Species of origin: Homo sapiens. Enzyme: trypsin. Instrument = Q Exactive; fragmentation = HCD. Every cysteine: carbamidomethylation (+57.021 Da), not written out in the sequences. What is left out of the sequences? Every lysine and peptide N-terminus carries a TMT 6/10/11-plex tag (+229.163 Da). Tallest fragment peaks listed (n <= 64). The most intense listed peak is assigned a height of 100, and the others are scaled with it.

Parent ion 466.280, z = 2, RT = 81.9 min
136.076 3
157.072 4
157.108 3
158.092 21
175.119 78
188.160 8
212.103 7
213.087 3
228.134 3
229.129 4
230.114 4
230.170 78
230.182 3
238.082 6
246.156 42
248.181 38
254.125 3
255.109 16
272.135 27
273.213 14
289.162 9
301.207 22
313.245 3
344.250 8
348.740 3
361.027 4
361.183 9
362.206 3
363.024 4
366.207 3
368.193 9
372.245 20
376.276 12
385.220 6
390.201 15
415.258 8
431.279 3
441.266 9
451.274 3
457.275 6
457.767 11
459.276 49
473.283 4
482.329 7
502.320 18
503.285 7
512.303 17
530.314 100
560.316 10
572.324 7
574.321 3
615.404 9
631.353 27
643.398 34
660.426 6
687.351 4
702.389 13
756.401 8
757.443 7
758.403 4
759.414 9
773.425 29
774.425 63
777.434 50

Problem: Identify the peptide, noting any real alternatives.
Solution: AASALNR (confidence 99%)

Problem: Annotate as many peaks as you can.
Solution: 530.314 -> b4 | 175.119 -> y1 | 230.170 -> tag ion | 459.276 -> b3 | 643.398 -> b5 | 272.135 -> y2-NH3 | 631.353 -> y6 | 301.207 -> b1 | 158.092 -> y1-NH3 | 372.245 -> b2 | 502.320 -> a4 | 512.303 -> b4-H2O | 273.213 -> a1 | 457.767 -> precursor-NH3++ | 560.316 -> y5 | 441.266 -> b3-H2O | 289.162 -> y2 | 615.404 -> a5 | 344.250 -> a2 | 757.443 -> b6 | 212.103 -> int. ASA-H2O | 457.275 -> precursor-H2O++ | 385.220 -> y3-NH3 | 230.114 -> int. ASA | 473.283 -> y4 | 431.279 -> a3 | 228.134 -> int. LN | 157.108 -> y1-H2O

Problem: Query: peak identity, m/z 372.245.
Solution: What appears at m/z 372.245 is b2, namely the first 2 residues (AA), charge 1+.

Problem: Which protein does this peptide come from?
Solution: Quinone oxidoreductase PIG3 (TP53I3, Q53FA7), residues 35 to 41 (not unique: other genes encoding it, 1).

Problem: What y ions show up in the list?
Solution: y1, y2, y4, y5 and y6.

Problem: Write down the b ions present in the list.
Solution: b1, b2, b3, b4, b5 and b6.